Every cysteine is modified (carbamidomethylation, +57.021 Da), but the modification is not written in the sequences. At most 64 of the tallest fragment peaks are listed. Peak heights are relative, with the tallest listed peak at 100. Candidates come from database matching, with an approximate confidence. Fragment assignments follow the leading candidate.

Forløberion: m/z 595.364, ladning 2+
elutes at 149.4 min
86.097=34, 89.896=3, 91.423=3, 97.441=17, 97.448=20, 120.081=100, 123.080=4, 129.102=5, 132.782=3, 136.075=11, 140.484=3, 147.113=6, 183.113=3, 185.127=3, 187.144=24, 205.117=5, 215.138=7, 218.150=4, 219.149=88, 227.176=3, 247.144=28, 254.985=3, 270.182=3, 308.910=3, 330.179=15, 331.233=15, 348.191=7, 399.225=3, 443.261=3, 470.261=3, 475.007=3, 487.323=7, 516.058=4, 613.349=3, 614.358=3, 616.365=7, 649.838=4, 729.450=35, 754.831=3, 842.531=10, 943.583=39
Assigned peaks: Imm-L/I = 86.097, Imm-F = 120.081, y1-H2O = 129.102, y1 = 147.113, int LA = 185.127, int TI-CO = 187.144, int TI = 215.138, y2 = 218.150, a2 = 219.149, int IL = 227.176, b2 = 247.144, int GVL = 270.182, b3-H2O = 330.179, y3 = 331.233, b3 = 348.191, int LEGV = 399.225, b4-H2O = 443.261, y5 = 487.323, y6 = 616.365, y7 = 729.450, y8 = 842.531, y9 = 943.583
Likeliest peptide: FVTILEGVLAK [0.99]
Modifications: none
Monoisotopic mass: 1188.7118 Da
Share of listed intensity explained: 82%
Bonds covered: 8 of 10
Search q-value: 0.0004
From protein: Calcium-dependent secretion activator 1 (Cadps, Q80TJ1)
Residues: 1187-1197
Precursor neutral mass: 1188.713 Da
Residues the ladder does not order: F1-V2, G7-V8

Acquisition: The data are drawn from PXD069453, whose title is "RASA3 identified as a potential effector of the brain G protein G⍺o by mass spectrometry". Taxonomy: Mus musculus. Sample conditions: material: whole brain lysate immunoprecipitate; treatment: anti-Gαo IP, GDP; dose: 100 µM nucleotide; extract: gel plug in-gel tryptic digest. The peptides result from digestion with trypsin. Recorded with HCD fragmentation (instrument: Q Exactive Plus).